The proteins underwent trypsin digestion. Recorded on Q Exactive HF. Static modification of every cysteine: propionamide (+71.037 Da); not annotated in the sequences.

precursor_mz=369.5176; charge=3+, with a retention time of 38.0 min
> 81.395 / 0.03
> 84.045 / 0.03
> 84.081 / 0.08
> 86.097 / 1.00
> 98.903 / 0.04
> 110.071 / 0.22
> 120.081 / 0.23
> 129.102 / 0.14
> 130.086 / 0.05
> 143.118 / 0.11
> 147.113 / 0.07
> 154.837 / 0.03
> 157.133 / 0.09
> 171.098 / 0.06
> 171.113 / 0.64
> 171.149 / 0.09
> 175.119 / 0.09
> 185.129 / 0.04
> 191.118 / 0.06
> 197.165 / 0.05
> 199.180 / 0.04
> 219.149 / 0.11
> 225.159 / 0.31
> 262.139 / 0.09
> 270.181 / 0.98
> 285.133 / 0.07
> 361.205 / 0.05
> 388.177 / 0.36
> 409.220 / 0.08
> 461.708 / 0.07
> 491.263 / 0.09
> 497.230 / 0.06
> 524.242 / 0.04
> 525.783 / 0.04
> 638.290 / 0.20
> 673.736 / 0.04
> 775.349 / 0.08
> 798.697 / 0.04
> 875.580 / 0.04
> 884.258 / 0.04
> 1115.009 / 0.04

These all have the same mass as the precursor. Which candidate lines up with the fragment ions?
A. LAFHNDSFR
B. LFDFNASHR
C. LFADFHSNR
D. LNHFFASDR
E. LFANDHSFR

Option A, LAFHNDSFR.

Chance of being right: 0.99
Interpreted peaks:
175.12: y1
409.22: y3
524.24: y4
638.29: y5
775.35: y6
388.18: y6++
461.71: y7++
497.23: y8++
185.13: b2
157.13: a2
285.13: int. FH
86.10: immonium L/I
110.07: immonium H
120.08: immonium F